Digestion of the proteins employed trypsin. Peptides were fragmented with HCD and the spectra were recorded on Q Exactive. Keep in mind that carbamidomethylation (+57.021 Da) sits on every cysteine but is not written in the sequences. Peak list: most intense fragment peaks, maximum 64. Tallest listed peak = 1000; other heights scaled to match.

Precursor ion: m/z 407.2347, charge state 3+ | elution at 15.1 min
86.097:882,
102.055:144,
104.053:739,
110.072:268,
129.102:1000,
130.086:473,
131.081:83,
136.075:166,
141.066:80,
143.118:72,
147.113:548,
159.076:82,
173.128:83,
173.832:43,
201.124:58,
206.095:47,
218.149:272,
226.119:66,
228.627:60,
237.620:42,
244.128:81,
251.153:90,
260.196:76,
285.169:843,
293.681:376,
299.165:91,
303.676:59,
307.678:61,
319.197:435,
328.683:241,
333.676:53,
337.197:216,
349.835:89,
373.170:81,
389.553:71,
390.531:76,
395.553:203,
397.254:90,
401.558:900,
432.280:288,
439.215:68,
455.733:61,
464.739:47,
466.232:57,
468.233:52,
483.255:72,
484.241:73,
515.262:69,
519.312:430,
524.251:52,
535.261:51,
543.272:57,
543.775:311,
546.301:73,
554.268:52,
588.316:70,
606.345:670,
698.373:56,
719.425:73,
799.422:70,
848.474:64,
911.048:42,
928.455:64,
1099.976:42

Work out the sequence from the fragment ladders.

The precursor ion at m/z 407.2347 carries charge 3+, so its neutral mass is 1218.682 Da.

y series, reading in from the C-terminus, initial value water plus a proton (19.018):
y1 147.113: +128.095 = K
y2 218.149: +71.036 = A
y3 319.197: +101.048 = T
y4 432.280: +113.083 = L/I
y5 519.312: +87.032 = S
y6 606.345: +87.033 = S
y7 719.425: +113.080 = L/I
y8 848.474: +129.049 = E
End of the y ladder to MH+: 371.22 = a gap of unknown composition

From these steps alone: [371.22 Da]ELSSLTAK. L is written for L/I.

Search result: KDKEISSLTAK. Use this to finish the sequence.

371.22: KDK, 371.217 by calculation
Calculated mass 1218.682 Da; observed 1218.682 Da.

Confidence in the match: very strong, 99%
Annotated peaks: imm. L/I = 86.10, imm. E = 102.06, y1-H2O = 129.10, y1-NH3 = 130.09, y1 = 147.11, y2-NH3 = 201.12, y2 = 218.15, b2-H2O = 226.12, b2 = 244.13, y5-H2O^2+ = 251.15, b5-NH3^2+ = 299.17, y6^2+ = 303.68, b5^2+ = 307.68, y3 = 319.20, internal DKE = 373.17, parent-NH3^3+ = 401.56, y4 = 432.28, b4-H2O = 483.26, b4-NH3 = 484.24, y5 = 519.31, y10^2+ = 546.30, y6 = 606.35, y7 = 719.43, y8 = 848.47